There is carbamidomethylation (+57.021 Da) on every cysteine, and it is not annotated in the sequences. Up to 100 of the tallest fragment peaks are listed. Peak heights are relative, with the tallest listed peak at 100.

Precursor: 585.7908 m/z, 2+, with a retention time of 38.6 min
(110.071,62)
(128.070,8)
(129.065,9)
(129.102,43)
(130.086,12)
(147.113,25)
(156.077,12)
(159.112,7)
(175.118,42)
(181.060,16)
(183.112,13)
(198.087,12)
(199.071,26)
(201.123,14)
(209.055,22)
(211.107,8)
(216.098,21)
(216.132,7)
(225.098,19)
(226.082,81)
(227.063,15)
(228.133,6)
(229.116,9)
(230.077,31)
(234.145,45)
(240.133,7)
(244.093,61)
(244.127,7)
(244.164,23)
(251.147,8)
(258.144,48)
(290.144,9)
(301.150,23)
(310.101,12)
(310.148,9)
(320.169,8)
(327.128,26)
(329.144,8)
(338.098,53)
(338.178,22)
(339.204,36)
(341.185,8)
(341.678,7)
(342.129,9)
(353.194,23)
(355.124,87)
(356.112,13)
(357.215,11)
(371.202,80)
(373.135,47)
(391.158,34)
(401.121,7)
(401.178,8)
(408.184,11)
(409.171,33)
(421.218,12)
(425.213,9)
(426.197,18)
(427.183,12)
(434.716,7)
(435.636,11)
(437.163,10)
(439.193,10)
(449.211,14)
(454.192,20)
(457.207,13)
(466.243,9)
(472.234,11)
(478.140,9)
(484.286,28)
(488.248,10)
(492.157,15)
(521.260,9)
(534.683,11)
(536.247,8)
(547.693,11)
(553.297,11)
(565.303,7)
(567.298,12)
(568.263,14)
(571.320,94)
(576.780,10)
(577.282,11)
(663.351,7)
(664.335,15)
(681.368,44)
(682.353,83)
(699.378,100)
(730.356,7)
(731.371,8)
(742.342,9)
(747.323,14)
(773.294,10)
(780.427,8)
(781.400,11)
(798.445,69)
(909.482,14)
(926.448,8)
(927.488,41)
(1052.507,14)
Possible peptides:
#1 ENEVQSLHSK - very strong
Mods: none
Elemental formula: C48H79N15O19
Calculated mass: 1169.5677 Da
Matched intensity: 57%
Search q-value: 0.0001
Order not shown by the fragments: E1-N2
Assignments: 110.07 imm. H, 129.10 y1-H2O, 130.09 y1-NH3, 147.11 y1, 183.11 internal SL-H2O, 201.12 internal SL, 211.11 internal EV-H2O, 216.10 a2, 216.13 y2-H2O, 225.10 internal HS, 226.08 b2-H2O, 227.06 b2-NH3, 228.13 internal VQ, 229.12 internal EV, 234.15 y2, 244.09 b2, 251.15 internal LH, 341.19 y6-H2O^2, 341.68 y6-NH3^2, 353.19 y3-H2O, 355.12 b3-H2O, 356.11 b3-NH3, 371.20 y3, 373.14 b3, 425.21 internal SLHS, 454.19 b4-H2O, 466.24 internal QSLH, 484.29 y4, 571.32 y5, 576.78 precursor-H2O^2, 577.28 precursor-NH3^2, 681.37 y6-H2O, 682.35 y6-NH3, 699.38 y6, 798.45 y7, 909.48 y8-H2O, 927.49 y8

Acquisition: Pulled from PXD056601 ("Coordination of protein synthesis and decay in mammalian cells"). Sample origin: Mus musculus. The digesting enzyme was trypsin. The instrument in this experiment was Orbitrap Exploris 480; ions were fragmented by HCD.